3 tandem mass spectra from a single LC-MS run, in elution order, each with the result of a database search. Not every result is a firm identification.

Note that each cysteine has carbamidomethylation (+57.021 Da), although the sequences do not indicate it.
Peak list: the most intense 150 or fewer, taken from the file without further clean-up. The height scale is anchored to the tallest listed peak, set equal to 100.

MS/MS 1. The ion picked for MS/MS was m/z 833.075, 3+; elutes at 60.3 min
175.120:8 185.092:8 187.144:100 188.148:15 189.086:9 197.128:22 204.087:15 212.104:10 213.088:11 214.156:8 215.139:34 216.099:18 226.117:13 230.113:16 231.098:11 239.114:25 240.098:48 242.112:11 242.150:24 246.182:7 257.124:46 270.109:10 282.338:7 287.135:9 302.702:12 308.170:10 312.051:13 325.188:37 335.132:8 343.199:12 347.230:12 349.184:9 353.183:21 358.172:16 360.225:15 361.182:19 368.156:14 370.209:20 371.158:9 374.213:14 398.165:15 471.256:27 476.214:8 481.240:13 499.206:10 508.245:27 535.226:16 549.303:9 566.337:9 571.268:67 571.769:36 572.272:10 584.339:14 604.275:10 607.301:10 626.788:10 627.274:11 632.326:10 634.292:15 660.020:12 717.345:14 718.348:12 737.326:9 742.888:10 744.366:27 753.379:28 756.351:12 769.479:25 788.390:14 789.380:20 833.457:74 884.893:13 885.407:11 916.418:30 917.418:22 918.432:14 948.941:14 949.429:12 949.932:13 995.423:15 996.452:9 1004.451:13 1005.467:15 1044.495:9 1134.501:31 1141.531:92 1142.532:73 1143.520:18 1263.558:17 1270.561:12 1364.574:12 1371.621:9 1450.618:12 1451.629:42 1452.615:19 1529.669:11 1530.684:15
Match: no confident match

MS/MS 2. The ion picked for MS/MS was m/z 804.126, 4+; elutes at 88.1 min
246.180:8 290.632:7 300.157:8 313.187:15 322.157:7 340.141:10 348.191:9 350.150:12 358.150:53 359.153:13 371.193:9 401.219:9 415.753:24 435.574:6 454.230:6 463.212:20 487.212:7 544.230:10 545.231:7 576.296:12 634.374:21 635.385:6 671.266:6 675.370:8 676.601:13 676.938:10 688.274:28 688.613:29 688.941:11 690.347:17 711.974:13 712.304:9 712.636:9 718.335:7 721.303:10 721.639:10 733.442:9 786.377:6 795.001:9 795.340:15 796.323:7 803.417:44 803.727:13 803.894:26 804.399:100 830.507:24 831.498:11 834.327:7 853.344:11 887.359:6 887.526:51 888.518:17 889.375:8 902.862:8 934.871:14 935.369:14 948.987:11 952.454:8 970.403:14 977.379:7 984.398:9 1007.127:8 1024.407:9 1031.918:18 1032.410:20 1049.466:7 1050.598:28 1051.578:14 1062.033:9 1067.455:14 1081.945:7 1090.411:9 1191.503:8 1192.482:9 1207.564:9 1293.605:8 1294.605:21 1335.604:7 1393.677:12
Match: GHYWMEGDNPEHRHDSNVYGPVSTSLVK at M+2 (moderate, 80%); else GHYWMEGDNPEHRHDSN[Deamidated]VYGPVSTSLVK at M+1 (very low, 10%)
Either deamidation, or the instrument picked a heavier isotope.
Matched peaks for the first candidate: 358.150: b(3), 887.526: y(9), 688.613: b(17)+++ isotope, 688.274: b(17)+++, 1050.598: y(10), 830.507: y(8), 415.753: y(8)++, 634.374: y(6), 1031.918: b(17)++, 359.153: b(3) isotope, 688.941: b(17)+++ 2nd isotope, 544.230: b(4), 721.639: b(18)+++ isotope, 340.141: b(3)-H2O, 721.303: b(18)+++, 733.442: y(7), 1090.411: b(9), 246.180: y(2), 1191.503: b(20)++, 545.231: b(4) isotope, 487.212: internal-HYW, 796.323: b(13)-H2O++

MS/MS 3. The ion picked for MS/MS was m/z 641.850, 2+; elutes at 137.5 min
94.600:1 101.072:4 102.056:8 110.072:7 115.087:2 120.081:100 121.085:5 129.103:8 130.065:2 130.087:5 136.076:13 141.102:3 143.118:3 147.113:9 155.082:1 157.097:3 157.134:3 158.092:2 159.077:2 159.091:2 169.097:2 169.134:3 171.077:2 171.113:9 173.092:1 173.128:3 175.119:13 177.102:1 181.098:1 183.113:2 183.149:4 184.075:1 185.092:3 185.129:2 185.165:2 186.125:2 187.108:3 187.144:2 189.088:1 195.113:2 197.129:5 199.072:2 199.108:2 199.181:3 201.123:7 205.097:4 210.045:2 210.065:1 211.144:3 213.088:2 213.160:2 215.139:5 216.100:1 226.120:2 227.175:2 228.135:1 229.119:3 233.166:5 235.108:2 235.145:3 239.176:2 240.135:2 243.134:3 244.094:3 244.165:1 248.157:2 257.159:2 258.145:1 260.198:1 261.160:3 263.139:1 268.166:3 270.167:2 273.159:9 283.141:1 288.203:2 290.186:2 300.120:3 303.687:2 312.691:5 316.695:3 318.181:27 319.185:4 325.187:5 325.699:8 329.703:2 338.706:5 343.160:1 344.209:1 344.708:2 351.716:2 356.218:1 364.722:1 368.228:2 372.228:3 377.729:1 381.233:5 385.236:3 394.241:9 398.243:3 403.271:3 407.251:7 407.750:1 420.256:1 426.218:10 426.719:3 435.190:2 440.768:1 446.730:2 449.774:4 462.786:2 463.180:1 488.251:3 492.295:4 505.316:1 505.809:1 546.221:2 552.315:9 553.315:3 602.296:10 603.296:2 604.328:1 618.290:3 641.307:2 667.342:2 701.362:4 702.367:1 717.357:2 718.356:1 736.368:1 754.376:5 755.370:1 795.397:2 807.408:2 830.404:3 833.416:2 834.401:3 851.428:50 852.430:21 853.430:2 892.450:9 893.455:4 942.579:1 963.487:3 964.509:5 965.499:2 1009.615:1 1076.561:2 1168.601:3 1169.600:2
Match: LGFLPSDYTLR at M+1 (very high, 99%)
Matched peaks: 120.081: imm F, 851.428: y(7), 318.181: b(3), 852.430: y(7) isotope, 175.119: y(1), 136.076: imm Y, 426.218: y(7)++, 552.315: y(4), 171.113: b(2), 121.085: imm F isotope, 197.129: internal-TL-H2O, 233.166: internal-FL-CO, 215.139: internal-TL, 964.509: y(8), 754.376: y(6), 183.149: internal-LP-CO, 319.185: b(3) isotope, 205.097: internal-GF, 834.401: y(7)-NH3, 372.228: y(3)-NH3, 1168.601: y(10), 185.092: internal-PS, 261.160: internal-FL, 143.118: a(2), 426.719: y(7)++ isotope, 157.097: internal-PS-CO, 300.120: internal-PSD, 211.144: internal-LP, 553.315: y(4) isotope, 853.430: y(7) 2nd isotope, 667.342: y(5), 187.144: internal-TL-CO, 288.203: y(2), 158.092: y(1)-NH3, 290.186: a(3), 1169.600: y(10) isotope, 833.416: y(7)-H2O, 463.180: internal-PSDY, 177.102: internal-GF-CO, 736.368: y(6)-H2O

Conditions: The study's record names Caenorhabditis elegans and Homo sapiens. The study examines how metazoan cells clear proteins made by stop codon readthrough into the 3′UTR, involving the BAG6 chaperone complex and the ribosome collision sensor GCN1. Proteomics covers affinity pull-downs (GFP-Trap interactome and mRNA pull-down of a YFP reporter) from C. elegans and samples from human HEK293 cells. Peptides were produced with trypsin as the protease. The spectra come from Q Exactive HF, and fragmentation was by HCD.